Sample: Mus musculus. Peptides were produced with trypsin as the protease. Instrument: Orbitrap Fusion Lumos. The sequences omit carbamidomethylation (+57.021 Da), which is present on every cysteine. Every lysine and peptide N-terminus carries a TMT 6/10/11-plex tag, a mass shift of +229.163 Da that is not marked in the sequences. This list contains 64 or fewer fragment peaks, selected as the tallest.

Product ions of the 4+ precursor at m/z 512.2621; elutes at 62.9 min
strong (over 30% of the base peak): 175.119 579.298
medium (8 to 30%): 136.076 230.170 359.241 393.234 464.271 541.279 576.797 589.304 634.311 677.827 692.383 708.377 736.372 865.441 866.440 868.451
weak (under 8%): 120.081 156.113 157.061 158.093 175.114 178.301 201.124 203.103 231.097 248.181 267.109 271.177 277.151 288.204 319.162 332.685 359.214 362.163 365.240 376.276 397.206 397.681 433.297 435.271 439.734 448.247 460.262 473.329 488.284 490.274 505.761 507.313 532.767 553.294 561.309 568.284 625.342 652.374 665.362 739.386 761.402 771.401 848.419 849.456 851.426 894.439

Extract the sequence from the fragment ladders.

Precursor record: m/z 512.2621 | charge 4+ | neutral mass 2045.019 Da.

Start at 19.018 (water plus a proton) and follow the y series from the C-terminus:
y1 175.119: +156.101 = R
y2 288.204: +113.085 = L/I
y3 359.241: +71.037 = A
y4 488.284: +129.043 = E
y5 625.342: +137.058 = H
y6 739.386: +114.044 = N
Beyond the last y ion, up to the whole peptide (MH+): 1306.64 = residues not identified by this step

Starting from a proton (1.007), the b series reads from the N-terminus:
b1 393.234: +392.227 = Y with the terminal +229.16
b2 464.271: +71.037 = A
b3 579.298: +115.027 = D
b4 692.383: +113.085 = L/I
b6 894.439: +202.056 = perhaps D + S (order unknown)

Joining the ladders at b 894.439 and y 739.386: 413.21 = residues not identified by this step

So far the sequence reads YADL(202.056 Da)(413.21 Da)NHEALR, with masses in place of the unread parts. L is written for L/I.

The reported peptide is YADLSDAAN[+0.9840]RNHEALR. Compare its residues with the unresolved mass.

The gap of 202.056 is SD, calculated 202.059.
The gap of 413.21 is AAN[+0.9840]R, calculated 413.202.
Peptide mass: 2045.013 Da (calculated).

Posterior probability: 0.95
Peak labels: immonium Y at 136.076 | y1-NH3 at 158.093 | y1 at 175.119 | LS internal at 201.124 | tag ion at 230.170 | HE internal at 267.109 | y2-NH3 at 271.177 | y2 at 288.204 | y3 at 359.241 | a1 at 365.240 | b1 at 393.234 | y7-NH3 2+ at 439.734 | y7 2+ at 448.247 | b2 at 464.271 | y4 at 488.284 | y8 2+ at 505.761 | y9-NH3 2+ at 532.767 | y9 2+ at 541.279 | y10-NH3 2+ at 568.284 | y10 2+ at 576.797 | b3 at 579.298 | y5 at 625.342 | y11 2+ at 634.311 | y12 2+ at 677.827 | b4 at 692.383 | y6 at 739.386 | b5-H2O at 761.402 | b6 at 894.439